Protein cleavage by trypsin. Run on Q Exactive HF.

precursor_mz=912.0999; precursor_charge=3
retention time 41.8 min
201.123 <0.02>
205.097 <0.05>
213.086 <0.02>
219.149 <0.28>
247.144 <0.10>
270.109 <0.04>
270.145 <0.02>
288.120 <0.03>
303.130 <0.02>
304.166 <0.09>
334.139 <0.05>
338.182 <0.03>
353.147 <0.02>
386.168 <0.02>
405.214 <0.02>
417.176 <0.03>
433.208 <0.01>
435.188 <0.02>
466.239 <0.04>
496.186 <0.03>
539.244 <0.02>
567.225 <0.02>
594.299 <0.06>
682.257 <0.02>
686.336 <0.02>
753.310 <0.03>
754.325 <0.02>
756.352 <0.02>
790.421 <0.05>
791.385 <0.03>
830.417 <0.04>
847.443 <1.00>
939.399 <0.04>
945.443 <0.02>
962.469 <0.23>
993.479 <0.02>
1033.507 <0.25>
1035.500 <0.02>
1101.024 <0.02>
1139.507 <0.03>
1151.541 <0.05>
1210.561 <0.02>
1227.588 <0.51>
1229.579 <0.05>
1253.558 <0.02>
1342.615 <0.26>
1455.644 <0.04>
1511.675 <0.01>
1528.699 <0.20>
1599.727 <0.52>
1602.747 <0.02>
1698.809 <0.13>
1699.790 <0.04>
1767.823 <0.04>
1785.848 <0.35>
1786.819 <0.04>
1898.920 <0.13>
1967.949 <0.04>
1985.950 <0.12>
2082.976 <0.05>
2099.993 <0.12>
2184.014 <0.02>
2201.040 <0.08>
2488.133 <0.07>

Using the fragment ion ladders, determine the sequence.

The precursor m/z of 912.0999 at charge 3+ translates to a neutral mass of 2733.278 Da.

y ions, from the C-terminus, starting at water plus a proton (19.018):
y2 338.182: +319.164 = a gap that may be R + Y (this step gives no order)
y3 466.239: +128.057 = Q
y4 594.299: +128.060 = Q
y6 790.421: +196.122 = a gap that may be P + V (this step gives no order)
y7 847.443: +57.022 = G
y8 962.469: +115.026 = D
y9 1033.507: +71.038 = A
y10 1227.588: +194.081 = H(+57.02)
y11 1342.615: +115.027 = D
y12 1528.699: +186.084 = W
y13 1599.727: +71.028 = A
y14 1698.809: +99.082 = V
y16 1898.920: +200.111 = a gap that may be L/I + S, or T + V (this step gives no order)
y17 1985.950: +87.030 = S
y18 2099.993: +114.043 = N
y19 2201.040: +101.047 = T
y ion 2488.133: +287.093 = residues left unassigned
From the last y ion to the whole peptide (MH+): 246.15 = a gap that may be F + V (this step gives no order)

We read the b series from the N-terminus, starting from a proton (1.007):
b2 247.144: +246.137 = a gap that may be F + V (this step gives no order)
b3 304.166: +57.022 = G
b4 433.208: +129.042 = E

From b 433.208, y 2201.040 and the neutral mass: 101.04 = T

Together the steps give [246.137]GETTNS[200.111]VAWDH(cam)ADG[196.122]QQ[319.164], with each open stretch written as its mass.

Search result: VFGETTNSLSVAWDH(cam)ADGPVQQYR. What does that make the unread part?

The gap of 246.137 is VF, calculated 246.137.
The gap of 200.111 is LS, calculated 200.116.
The gap of 196.122 is PV, calculated 196.121.
The gap of 319.164 is YR, calculated 319.164.
The peptide's calculated mass is 2733.278 Da.

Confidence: 90%
Labelled peaks: 847.443 y7, 1599.727 y13, 1227.588 y10, 219.149 a2, 1342.615 y11, 1033.507 y9, 962.469 y8, 1528.699 y12, 1698.809 y14, 1898.920 y16, 2099.993 y18, 1985.950 y17, 247.144 b2, 304.166 b3, 2201.040 y19, 2488.133 y22, 594.299 y4, 334.139 int FGE, 790.421 y6, 1151.541 y20^2, 205.097 int FG, 2082.976 y18-NH3, 466.239 y3, 1967.949 y17-H2O, 1767.823 y15-H2O, 830.417 y7-NH3, 270.109 int DGP, 338.182 y2, 288.120 int GET, 405.214 a4, 1210.561 y10-NH3, 993.479 y17^2, 435.188 int FGET, 945.443 y8-NH3, 2184.014 y19-NH3, 303.130 int TNS, 201.123 int SL, 1101.024 y19^2, 1511.675 y12-NH3, 433.208 b4